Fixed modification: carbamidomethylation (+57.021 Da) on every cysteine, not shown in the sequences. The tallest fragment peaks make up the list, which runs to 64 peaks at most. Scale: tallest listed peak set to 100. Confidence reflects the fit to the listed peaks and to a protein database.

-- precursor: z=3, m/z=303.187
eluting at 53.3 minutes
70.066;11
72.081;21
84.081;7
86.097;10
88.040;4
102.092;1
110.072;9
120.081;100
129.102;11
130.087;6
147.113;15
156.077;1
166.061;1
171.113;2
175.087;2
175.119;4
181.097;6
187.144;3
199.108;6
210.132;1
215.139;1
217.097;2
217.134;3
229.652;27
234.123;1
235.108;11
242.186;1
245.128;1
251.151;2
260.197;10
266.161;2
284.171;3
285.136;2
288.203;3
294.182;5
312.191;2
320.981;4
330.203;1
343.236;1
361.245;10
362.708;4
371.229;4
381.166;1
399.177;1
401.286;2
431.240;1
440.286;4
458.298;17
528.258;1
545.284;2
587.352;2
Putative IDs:
  STRRFLK - 0.50
  KIMQFIK - 0.10
Measured neutral mass: 906.539 Da
Assignments, taking the likeliest candidate: immonium F 120.081; y1+ 147.113; y1-H2O+ 129.102; immonium L/I 86.097; y2+ 260.197; immonium K-NH3 84.081; y1-NH3+ 130.087; b4++ 251.151; y2-H2O+ 242.186

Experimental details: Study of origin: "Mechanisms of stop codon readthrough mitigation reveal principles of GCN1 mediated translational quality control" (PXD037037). Species in the dataset: Caenorhabditis elegans and Homo sapiens. Proteins were subjected to digestion with trypsin. Fragment spectra were generated by HCD and measured on Q Exactive HF.